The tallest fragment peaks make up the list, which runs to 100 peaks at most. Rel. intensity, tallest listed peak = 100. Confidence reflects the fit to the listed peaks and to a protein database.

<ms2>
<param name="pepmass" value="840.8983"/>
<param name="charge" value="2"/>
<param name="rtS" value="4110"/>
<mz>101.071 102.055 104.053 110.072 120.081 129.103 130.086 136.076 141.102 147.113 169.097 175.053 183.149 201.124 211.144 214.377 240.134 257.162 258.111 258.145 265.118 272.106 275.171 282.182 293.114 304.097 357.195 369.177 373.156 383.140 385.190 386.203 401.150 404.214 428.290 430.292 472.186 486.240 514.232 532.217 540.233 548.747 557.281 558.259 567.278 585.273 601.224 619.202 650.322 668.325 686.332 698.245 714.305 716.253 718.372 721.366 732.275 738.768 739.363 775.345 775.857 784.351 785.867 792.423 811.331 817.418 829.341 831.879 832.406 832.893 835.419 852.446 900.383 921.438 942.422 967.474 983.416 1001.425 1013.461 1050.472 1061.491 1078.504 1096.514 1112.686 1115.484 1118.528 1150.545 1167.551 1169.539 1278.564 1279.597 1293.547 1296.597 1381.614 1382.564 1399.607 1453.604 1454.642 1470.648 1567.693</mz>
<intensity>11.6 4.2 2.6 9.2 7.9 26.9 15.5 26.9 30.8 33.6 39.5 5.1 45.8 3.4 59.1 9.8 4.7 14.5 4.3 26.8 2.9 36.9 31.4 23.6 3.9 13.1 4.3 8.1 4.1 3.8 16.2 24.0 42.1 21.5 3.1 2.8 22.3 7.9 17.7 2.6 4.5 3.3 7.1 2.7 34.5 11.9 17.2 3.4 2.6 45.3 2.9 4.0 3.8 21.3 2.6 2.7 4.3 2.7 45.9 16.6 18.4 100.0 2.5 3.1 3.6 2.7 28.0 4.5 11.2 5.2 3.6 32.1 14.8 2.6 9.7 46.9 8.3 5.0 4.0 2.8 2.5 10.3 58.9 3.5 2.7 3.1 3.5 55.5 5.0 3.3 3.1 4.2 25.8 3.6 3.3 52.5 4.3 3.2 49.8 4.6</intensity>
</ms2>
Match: LPACEAEDLATYEQK
Certainty: 99%
Molecular formula: C72H113N17O27S; Monoisotopic mass: 1679.7713 Da; Intensity explained: 83%; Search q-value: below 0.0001; Measured neutral mass: 1679.782 Da; Stretches of unproven order: none
Fragment ions:
784.35 → y14++
211.14 → b2
1096.51 → y9
1167.55 → y10
1399.61 → y12
1470.65 → y13
967.47 → y8
739.36 → y6
183.15 → a2
668.33 → y5
401.15 → PACE internal
169.10 → PA internal
272.11 → PAC internal
567.28 → y4
147.11 → y1
852.45 → y7
275.17 → y2
141.10 → PA-CO internal
829.34 → b8
129.10 → y1-H2O
136.08 → Y immonium
258.15 → y2-NH3
1296.60 → y11
386.20 → y3-H2O
282.18 → b3
472.19 → PACEA internal
404.21 → y3
514.23 → b5
601.22 → PACEAE internal
775.35 → y14-H2O++
385.19 → b4
130.09 → y1-NH3
257.16 → y2-H2O
304.10 → ACE internal
585.27 → b6
101.07 → Q immonium
1078.50 → y9-H2O
942.42 → b9
486.24 → a5
175.05 → AC internal
1567.69 → y14
357.20 → a4
1453.60 → y13-NH3
258.11 → EQ internal
102.06 → E immonium
1013.46 → b10
293.11 → YE internal
811.33 → b8-H2O
835.42 → y7-NH3
265.12 → TY internal

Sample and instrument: Sample from Mus musculus. Sample details: strain: C57BL/10J; extract: SDS lysate, MED FASP LysC and trypsin digest. The sample was digested using trypsin. Spectra were acquired by HCD fragmentation; the instrument was Q Exactive HF.